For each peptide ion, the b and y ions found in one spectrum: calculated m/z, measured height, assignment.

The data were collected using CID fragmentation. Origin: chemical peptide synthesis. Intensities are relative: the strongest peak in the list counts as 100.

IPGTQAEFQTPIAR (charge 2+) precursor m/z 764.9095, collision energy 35
369.213;2.00 b4
456.293;18.99 y4
497.272;4.00 b5
557.341;14.00 y5
568.309;2.00 b6
685.399;11.00 y6
697.352;6.00 b7
708.367;100.00 y13^2
832.468;24.00 y7
844.420;2.00 b8
961.510;18.99 y8
972.479;4.00 b9
1032.547;24.00 y9
1073.526;3.00 b10
1160.606;11.00 y10
1261.654;3.00 y11
1283.663;3.00 b12
1318.675;10.00 y12
1354.700;2.00 b13

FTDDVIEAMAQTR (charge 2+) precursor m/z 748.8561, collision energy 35
249.123;2.00 b2
276.167;9.00 y2
364.150;3.00 b3
403.695;2.00 y7^2
404.225;21.00 y3
475.262;60.01 y4
479.177;10.00 b4
578.246;32.01 b5
606.303;48.00 y5
624.798;1.00 y11^2
675.322;3.00 y12^2
677.340;54.98 y6
691.330;30.00 b6
806.383;87.99 y7
820.372;18.01 b7
891.409;22.00 b8
919.467;100.00 y8
1018.535;10.00 y9
1022.450;28.00 b9
1093.487;18.01 b10
1133.562;5.00 y10
1221.546;12.00 b11
1248.589;10.00 y11
1322.593;4.00 b12

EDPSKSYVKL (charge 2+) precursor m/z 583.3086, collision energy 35
245.077;2.00 b2
260.197;8.00 y2
359.265;2.00 y3
404.180;1.00 b7^2
453.714;4.00 b8^2
461.274;100.00 y8^2
517.761;21.00 b9^2
518.787;13.00 y9^2
522.329;2.00 y4
557.257;3.00 b5
609.361;5.00 y5
644.289;2.00 b6
737.456;2.00 y6
807.352;2.00 b7
824.488;2.00 y7
906.420;7.00 b8
921.540;9.00 y8

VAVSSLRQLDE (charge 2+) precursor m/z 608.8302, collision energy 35
263.087;31.01 y2
270.181;8.00 b3
357.213;7.00 b4
376.171;5.00 y3
421.248;6.00 b8^2
444.245;4.00 b5
474.243;2.00 y8^2
477.790;10.00 b9^2
504.230;10.00 y4
523.777;36.01 y9^2
535.304;100.00 b10^2
557.329;11.00 b6
559.296;5.00 y10^2
660.331;25.00 y5
713.430;26.00 b7
773.415;16.00 y6
841.489;17.00 b8
860.447;18.99 y7
947.479;41.99 y8
954.573;81.01 b9
1046.548;16.00 y9
1069.600;17.00 b10
1117.585;2.00 y10

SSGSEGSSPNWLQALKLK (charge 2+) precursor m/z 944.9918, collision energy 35
388.292;12.00 y3
448.167;2.00 b5
501.376;8.00 y4
505.189;3.00 b6
557.343;2.00 y9^2
572.413;17.00 y5
592.221;3.00 b7
605.869;5.00 y10^2
649.385;5.00 y11^2
679.253;3.00 b8
692.901;3.00 y12^2
700.472;17.00 y6
721.412;25.00 y13^2
785.933;8.00 y14^2
813.556;24.00 y7
815.397;2.00 b16^2
829.449;11.00 y15^2
857.960;30.00 y16^2
871.939;6.00 b17^2
890.349;2.00 b10
901.476;4.00 y17^2
999.635;11.00 y8
1076.428;5.00 b11
1113.678;6.00 y9
1189.512;5.00 b12
1210.731;100.00 y10
1297.763;38.99 y11
1317.571;13.00 b13
1384.795;14.00 y12
1388.608;6.00 b14
1441.816;22.00 y13
1501.692;10.00 b15
1570.859;3.00 y14
1629.787;5.00 b16
1742.871;3.00 b17

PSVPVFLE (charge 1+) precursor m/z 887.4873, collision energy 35
261.145;2.00 y2
381.213;1.00 b4
408.213;5.00 y3
480.282;7.00 b5
604.334;100.00 y5
627.350;14.00 b6
703.403;12.00 y6
740.434;18.01 b7